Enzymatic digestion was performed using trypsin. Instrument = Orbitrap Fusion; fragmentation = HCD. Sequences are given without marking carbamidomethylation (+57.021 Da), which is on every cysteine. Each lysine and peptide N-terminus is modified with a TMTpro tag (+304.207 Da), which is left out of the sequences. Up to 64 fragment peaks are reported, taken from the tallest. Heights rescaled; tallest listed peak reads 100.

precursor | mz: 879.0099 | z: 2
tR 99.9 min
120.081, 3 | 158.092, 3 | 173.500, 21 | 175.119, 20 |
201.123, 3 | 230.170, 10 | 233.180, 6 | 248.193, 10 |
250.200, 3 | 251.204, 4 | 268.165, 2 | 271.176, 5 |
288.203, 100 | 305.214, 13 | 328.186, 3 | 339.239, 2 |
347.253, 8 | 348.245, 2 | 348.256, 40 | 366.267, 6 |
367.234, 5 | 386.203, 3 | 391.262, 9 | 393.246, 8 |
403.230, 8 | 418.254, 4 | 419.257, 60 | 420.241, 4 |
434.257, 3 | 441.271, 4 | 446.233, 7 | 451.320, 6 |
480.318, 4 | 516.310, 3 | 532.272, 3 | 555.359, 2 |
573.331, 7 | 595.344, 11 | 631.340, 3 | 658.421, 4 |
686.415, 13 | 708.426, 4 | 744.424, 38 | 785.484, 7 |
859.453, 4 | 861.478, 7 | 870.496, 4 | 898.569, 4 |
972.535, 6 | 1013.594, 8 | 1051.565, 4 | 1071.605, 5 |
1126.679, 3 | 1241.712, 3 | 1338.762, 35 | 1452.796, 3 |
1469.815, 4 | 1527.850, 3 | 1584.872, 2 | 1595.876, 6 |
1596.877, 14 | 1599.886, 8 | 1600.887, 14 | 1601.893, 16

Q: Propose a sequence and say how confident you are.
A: NPGLVLDIVEDLR - 0.99

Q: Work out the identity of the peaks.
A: y1-NH3+ (158.09), y1+ (175.12), internal PGL (268.17), y2-NH3+ (271.18), y2+ (288.20), whole tag (305.21), internal VLD (328.19), internal PGLV (367.23), y3-NH3+ (386.20), a1+ (391.26), y3+ (403.23), b1+ (419.26), internal LVLD (441.27), internal PGLVL (480.32), b2+ (516.31), y4+ (532.27), b3+ (573.33), internal PGLVLD (595.34), y5+ (631.34), a4+ (658.42), b4+ (686.42), y6+ (744.42), b5+ (785.48), y7+ (859.45), parent-NH3++ (870.50), b6+ (898.57), y8+ (972.54), b7+ (1013.59), y9+ (1071.61), b8+ (1126.68), y11+ (1241.71), y12+ (1338.76), b11-NH3+ (1452.80), b11+ (1469.82)

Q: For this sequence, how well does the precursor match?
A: The theoretical value, m/z 879.0100, yields a relative error of -0.2 ppm.

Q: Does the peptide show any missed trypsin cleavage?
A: No missed cleavages.

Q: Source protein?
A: Deoxyhypusine synthase (Dhps, Q6AY53), residues 252 to 264.